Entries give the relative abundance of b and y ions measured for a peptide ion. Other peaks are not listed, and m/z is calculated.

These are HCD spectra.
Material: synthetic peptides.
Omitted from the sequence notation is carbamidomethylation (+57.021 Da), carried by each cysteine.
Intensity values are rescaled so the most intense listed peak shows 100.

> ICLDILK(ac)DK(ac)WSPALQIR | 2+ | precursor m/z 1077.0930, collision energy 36
175.119	24	y1
274.122	90	b2
288.203	17	y2
387.206	14	b3
416.262	30	y3
502.233	66	b4
529.346	12	y4
600.383	3	y5
615.317	21	b5
697.436	95	y6
784.468	86	y7
970.547	79	y8
1140.652	79	y9
1255.679	100	y10
1425.785	79	y11
1538.869	60	y12
1651.953	13	y13

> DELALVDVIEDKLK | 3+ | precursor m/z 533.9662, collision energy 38
147.113	9	y1
245.077	100	b2
260.197	9	y2
358.161	29	b3
373.226	3	y6++
388.292	19	y3
422.761	5	y7++
429.198	14	b4
480.274	7	y8++
503.319	18	y4
529.808	10	y9++
542.282	4	b5
586.350	6	y10++
621.869	4	y11++
632.361	33	y5
641.350	1	b6
678.411	1	y12++
745.445	35	y6
844.514	17	y7
959.541	46	y8
1058.609	20	y9
1171.693	4	y10
1242.730	2	y11

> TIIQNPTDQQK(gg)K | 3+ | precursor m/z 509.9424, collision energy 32
147.113	34	y1
215.139	85	b2
389.251	25	y2
479.751	44	y7++
536.773	24	y8++
570.325	14	b5
645.368	24	y4
657.344	14	y10++
760.395	53	y5
861.442	21	y6
958.495	100	y7
1072.538	59	y8

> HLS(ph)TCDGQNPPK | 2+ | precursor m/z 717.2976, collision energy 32
147.113	5	y1
244.166	22	y2
251.150	69	b2
341.218	100	y3
455.261	11	y4
640.341	14	y6
755.368	4	y7
794.254	10	b6
851.275	3	b7
915.399	7	y8
979.334	9	b8
1016.447	15	y9
1093.377	33	b9
1183.445	12	y10
1296.529	3	y11

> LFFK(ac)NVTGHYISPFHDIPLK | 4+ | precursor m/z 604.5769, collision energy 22
147.113	2	y1
261.160	16	b2
357.250	2	y3
483.774	2	y8++
542.288	2	y14+++
613.325	6	y16+++
665.364	2	y11++
670.027	11	y17+++
687.019	2	b17+++
719.049	73	y18+++
719.370	100	b18+++
762.404	2	y13++
768.072	11	y19+++
812.928	3	y14++
919.483	5	y16++

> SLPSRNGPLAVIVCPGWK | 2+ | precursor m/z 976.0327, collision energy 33
147.113	22	y1
201.123	3	b2
333.192	16	y2
390.214	6	y3
487.266	100	y4
497.277	6	b10++
546.812	16	b11++
647.297	28	y5
746.365	22	y6
859.449	9	y7
875.975	22	y16++
958.518	9	y8
993.548	16	b10
1092.616	19	b11
1205.700	22	b12
1304.769	34	b13
1464.799	31	b14

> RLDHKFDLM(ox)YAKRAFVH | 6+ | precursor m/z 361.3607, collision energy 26
156.077	100	y1
255.145	6	y2
261.643	8	b4++
266.485	2	b6+++
270.192	26	b2
276.833	3	y7+++
304.828	22	b7+++
315.180	4	y5++
325.690	22	b5++
331.187	10	y8+++
342.522	5	b8+++
379.227	32	y6++
380.199	15	y9+++
385.219	49	b3
399.224	18	b6++
414.746	41	y7++
417.894	13	y10+++
456.236	6	y11+++
456.738	22	b7++
496.277	43	y8++
505.259	5	y12+++
513.280	11	b8++
522.278	14	b4
547.957	4	y13+++
569.795	16	y9++
626.337	3	y10++

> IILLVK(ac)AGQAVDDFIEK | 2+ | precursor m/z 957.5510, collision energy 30
147.113	7	y1
227.175	90	b2
276.155	15	y2
340.259	100	b3
389.239	11	y3
453.344	30	b4
536.308	18	y4
552.412	12	b5
651.335	17	y5
681.849	5	y12++
722.517	9	b6
731.383	2	y13++
766.362	20	y6
793.555	6	b7
865.430	14	y7
936.467	17	y8
978.635	1	b9
1049.672	2	b10
1064.526	5	y9
1121.547	47	y10
1192.584	39	y11
1362.690	29	y12
1461.758	15	y13
1574.842	5	y14
1687.927	1	y15

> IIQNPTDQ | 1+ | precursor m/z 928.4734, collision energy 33
147.076	10	y1
227.175	8	b2
262.103	19	y2
355.234	15	b3
363.151	6	y3
460.204	100	y4
469.277	7	b4
574.247	16	y5